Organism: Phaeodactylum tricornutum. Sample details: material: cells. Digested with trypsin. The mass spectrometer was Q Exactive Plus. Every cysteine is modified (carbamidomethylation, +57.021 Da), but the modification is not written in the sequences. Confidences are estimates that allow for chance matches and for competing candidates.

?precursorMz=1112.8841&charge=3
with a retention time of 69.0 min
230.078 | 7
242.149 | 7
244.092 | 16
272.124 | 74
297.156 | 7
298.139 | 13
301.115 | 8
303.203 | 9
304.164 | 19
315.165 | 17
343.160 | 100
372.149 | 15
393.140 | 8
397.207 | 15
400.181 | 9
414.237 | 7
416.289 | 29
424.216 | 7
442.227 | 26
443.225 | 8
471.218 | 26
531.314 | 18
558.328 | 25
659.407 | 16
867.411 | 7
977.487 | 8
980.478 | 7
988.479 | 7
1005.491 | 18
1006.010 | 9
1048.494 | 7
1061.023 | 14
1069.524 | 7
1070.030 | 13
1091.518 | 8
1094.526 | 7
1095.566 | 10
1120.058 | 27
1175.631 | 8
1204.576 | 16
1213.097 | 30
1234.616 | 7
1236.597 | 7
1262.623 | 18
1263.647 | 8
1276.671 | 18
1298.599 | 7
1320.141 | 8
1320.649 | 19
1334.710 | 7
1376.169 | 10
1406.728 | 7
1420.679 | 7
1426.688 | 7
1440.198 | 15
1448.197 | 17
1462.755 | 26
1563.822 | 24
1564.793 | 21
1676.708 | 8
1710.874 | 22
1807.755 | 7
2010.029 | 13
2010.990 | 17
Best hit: GDVAVGAQDVWTQGNGAFTGETSANMLKDLGVK
Reliability: high
Modifications: none; Formula: C143H226N40O50S; Calculated monoisotopic mass: 3335.6092 Da; Precursor mass error: +6.4 ppm; Share of listed intensity explained: 64%; Bonds covered: 18 of 32; Order not fixed by the main ion series: G1-V3, G6-Q8, G14-A17, G20-E21, S23-L27, G31-K33
Assigned peaks:
244.092  internal-QD
272.124  b3
303.203  y3
315.165  a4
343.160  b4
372.149  internal-GAQD
414.237  a5
416.289  y4
424.216  b5-H2O
442.227  b5
531.314  y5
659.407  y6
1005.491  y20++
1061.023  y21-NH3++
1069.524  y21++
1070.030  y21++ isotope
1120.058  y22++
1175.631  y11
1204.576  y23-NH3++
1213.097  y23++
1262.623  y24++
1276.671  y12
1320.141  y25++
1320.649  y25++ isotope
1448.197  y28++
1462.755  y14
1563.822  y15
1710.874  y16
2010.029  y20